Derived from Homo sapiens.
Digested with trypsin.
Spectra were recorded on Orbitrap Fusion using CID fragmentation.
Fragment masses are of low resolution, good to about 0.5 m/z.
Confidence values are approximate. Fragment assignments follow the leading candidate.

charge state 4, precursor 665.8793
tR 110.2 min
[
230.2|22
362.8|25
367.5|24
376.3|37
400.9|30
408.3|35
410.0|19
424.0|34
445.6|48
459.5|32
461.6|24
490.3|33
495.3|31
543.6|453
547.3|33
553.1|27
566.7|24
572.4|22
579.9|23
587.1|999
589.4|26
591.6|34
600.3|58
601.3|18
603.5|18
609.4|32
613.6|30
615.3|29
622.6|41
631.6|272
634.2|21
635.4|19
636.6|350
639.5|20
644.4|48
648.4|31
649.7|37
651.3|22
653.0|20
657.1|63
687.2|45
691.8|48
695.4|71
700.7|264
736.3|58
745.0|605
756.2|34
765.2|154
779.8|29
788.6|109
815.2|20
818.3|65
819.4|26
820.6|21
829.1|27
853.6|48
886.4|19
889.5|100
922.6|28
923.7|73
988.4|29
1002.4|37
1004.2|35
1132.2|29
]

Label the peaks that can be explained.
mz,ion
543.6,y6(2+)
587.1,y7(2+)
636.6,y8(2+)
700.7,y9(2+)
765.2,y10(2+)
829.1,y11(2+)
600.3,b3
687.2,b4
818.3,b5
889.5,b6
631.6,b9(2+)
745.0,b11(2+)
788.6,b12(2+)
601.3,b3+i
819.4,b5+i

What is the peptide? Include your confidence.
- [TMT6plex]-ELQSMADQEQVSPAAIK[TMT6plex]K[TMT6plex] (99%)

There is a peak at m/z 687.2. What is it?
What appears at m/z 687.2 is b4, namely the first 4 residues (ELQS), charge 1+.

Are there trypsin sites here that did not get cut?
Missed sites: 1, after K17.

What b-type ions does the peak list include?
b3, b4, b5, b6, b9, b11 and b12.